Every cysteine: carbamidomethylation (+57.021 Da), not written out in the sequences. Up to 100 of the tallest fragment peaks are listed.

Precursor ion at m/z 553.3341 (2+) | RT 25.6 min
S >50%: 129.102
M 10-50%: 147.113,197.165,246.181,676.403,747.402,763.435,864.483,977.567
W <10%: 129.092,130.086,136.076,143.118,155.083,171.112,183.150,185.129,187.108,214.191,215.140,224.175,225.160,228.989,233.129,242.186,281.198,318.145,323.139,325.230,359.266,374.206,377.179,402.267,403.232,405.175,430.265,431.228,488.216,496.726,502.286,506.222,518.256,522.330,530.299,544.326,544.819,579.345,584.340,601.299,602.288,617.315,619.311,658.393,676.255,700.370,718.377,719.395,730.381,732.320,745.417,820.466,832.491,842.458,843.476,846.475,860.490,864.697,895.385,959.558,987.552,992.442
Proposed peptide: KITSPGYIVK 99%
Modified residues: none
Error: -0.6 ppm
Explained intensity: 78%
Bond coverage: 9 of 9
Observed mass: 1104.654 Da
Order not fixed by the main ion series: none
Matched peaks:
| m/z | ion |
|---|---|
| 129.102 | y1-H2O |
| 130.086 | y1-NH3 |
| 136.076 | imm(Y) |
| 147.113 | y1 |
| 155.083 | int PG |
| 214.191 | a2 |
| 215.140 | int IT |
| 224.175 | b2-H2O |
| 225.160 | b2-NH3 |
| 242.186 | b2 |
| 246.181 | y2 |
| 318.145 | int PGY |
| 359.266 | y3 |
| 374.206 | b7^2 |
| 405.175 | int SPGY |
| 430.265 | b4 |
| 431.228 | int PGYI |
| 522.330 | y4 |
| 530.299 | int PGYIV |
| 544.326 | precursor-H2O^2 |
| 544.819 | precursor-NH3^2 |
| 579.345 | y5 |
| 584.340 | b6 |
| 676.403 | y6 |
| 730.381 | b7-NH3 |
| 745.417 | y7-H2O |
| 747.402 | b7 |
| 763.435 | y7 |
| 832.491 | a8 |
| 846.475 | y8-H2O |
| 860.490 | b8 |
| 864.483 | y8 |
| 959.558 | b9 |
| 977.567 | y9 |

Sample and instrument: Sample details: organism: Metallosphaera javensis and Candidatus Micrarchaeota ARM-1; material: whole cells; treatment: co-culture with symbiont ARM-1. Enzyme: trypsin. Acquisition details: instrument Orbitrap Exploris 480, fragmentation HCD.